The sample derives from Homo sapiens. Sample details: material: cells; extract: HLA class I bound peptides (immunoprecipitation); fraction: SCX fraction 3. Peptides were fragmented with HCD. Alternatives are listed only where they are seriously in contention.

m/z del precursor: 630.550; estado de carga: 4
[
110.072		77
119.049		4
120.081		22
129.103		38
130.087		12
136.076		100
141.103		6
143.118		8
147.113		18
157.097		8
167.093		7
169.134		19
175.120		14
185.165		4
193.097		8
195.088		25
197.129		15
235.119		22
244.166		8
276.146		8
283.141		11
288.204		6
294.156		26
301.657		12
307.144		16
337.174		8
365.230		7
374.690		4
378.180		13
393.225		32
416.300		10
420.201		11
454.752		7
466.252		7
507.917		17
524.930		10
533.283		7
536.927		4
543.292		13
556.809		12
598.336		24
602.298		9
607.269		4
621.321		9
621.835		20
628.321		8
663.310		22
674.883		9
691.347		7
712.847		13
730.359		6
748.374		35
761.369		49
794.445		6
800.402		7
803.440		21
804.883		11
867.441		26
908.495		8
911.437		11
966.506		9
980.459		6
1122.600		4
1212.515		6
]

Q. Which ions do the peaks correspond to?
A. 147.113 -> y1 +K; 307.144 -> y2 +C[Carbamidomethyl]; 378.180 -> y3 +A; 628.321 -> y5 +HI; 800.402 -> y7 +TA; 1212.515 -> y10 +DC[Carbamidomethyl]H; 663.310 -> y11++ +I; 712.847 -> y12++ +V; 761.369 -> y13++ +P; 507.917 -> y13+++; 804.883 -> y14++ +S; 536.927 -> y14+++; 235.119 -> b2 +HP; 420.201 -> b4 +GQ; 533.283 -> b5 +I; 691.347 -> b7 +SA; 748.374 -> b8 +G; 374.690 -> b8++; 911.437 -> b9 +Y; 129.103 -> y1-H2O; 130.087 -> y1-NH3; 602.298 -> b6-H2O; 301.657 -> b6-H2O++; 337.174 -> b7-H2O++; 730.359 -> b8-H2O; 980.459 -> b10-H2O; 169.134 -> internal-PV-CO; 197.129 -> internal-PV; 283.141 -> internal-PGQ; 393.225 -> internal-AHIA; 110.072 -> H immonium; 136.076 -> Y immonium

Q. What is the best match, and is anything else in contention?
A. HPGQISAGYSPVIDC[Carbamidomethyl]HTAHIAC[Carbamidomethyl]K [firm]